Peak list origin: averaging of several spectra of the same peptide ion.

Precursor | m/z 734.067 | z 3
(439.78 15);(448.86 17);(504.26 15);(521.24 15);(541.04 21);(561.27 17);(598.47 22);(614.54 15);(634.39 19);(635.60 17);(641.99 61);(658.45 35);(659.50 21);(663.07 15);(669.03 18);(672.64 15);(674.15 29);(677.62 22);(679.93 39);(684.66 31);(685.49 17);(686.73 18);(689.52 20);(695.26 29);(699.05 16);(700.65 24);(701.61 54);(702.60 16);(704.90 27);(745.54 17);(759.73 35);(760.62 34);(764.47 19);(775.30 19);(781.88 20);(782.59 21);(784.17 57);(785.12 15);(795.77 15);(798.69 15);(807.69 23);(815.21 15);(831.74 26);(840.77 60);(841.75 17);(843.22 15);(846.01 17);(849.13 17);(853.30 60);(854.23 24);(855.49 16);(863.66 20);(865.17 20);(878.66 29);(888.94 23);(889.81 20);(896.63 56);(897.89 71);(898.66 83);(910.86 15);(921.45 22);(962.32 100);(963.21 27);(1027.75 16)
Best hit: YNKDIEIEDAIHTAILTLK, 99%
Theoretical neutral mass: 2199.1787 Da; Bond coverage: 13 of 18
Assignments: 504.26 b4-NH3, 521.24 b4, 541.04 y10(2+), 598.47 y11(2+), 634.39 b5, 641.99 y17(3+), 658.45 y6, 663.07 y12(2+), 679.93 y18(3+), 759.73 y7, 784.17 y14(2+), 807.69 b14(2+), 840.77 y15(2+), 896.63 y8, 897.89 y16(2+), 962.32 y17(2+), 1027.75 b18(2+)

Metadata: Taxonomy: Plasmodium falciparum. MS/MS fragmentation: CID. Low-resolution MS/MS; allow 0.5 m/z on fragment masses.